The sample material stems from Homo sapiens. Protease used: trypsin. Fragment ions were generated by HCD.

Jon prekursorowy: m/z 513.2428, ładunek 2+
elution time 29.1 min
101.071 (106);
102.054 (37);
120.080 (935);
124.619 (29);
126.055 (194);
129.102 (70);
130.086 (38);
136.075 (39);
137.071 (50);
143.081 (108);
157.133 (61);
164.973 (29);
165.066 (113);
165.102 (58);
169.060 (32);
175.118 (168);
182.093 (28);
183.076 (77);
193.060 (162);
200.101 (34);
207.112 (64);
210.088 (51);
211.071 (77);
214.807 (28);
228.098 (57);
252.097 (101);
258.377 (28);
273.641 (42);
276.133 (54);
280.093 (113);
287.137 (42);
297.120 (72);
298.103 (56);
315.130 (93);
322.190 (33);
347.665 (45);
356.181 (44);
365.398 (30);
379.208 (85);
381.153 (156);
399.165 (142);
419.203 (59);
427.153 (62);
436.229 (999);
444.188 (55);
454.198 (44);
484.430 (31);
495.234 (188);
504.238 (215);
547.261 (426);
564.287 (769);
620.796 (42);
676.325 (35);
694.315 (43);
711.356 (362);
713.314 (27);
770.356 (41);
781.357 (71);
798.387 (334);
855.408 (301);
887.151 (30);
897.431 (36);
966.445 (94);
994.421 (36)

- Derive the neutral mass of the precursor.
  From (m/z − 1.00728) × 2 we get 1024.471 Da.

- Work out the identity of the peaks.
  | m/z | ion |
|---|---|
| 175.118 | y1 +R |
| 322.190 | y2 +F |
| 379.208 | y3 +G |
| 436.229 | y4 +G |
| 564.287 | y5 +Q |
| 711.356 | y6 +F |
| 356.181 | y6++ |
| 798.387 | y7 +S |
| 855.408 | y8 +G |
| 228.098 | b2 +(+42.01)-QG |
| 315.130 | b3 +S |
| 419.203 | y4-NH3 |
| 547.261 | y5-NH3 |
| 347.665 | y6-NH3++ |
| 781.357 | y7-NH3 |
| 210.088 | b2-H2O |
| 211.071 | b2-NH3 |
| 297.120 | b3-H2O |
| 298.103 | b3-NH3 |
| 444.188 | b4-H2O |
| 143.081 | a1 |
| 200.101 | a2 |
| 287.137 | a3 |
| 504.238 | precursor-H2O++ |
| 276.133 | internal-FQ |
| 101.071 | imm Q |
| 120.080 | imm F |

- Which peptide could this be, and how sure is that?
  (+42.01)-QGSFQGGFR - 99%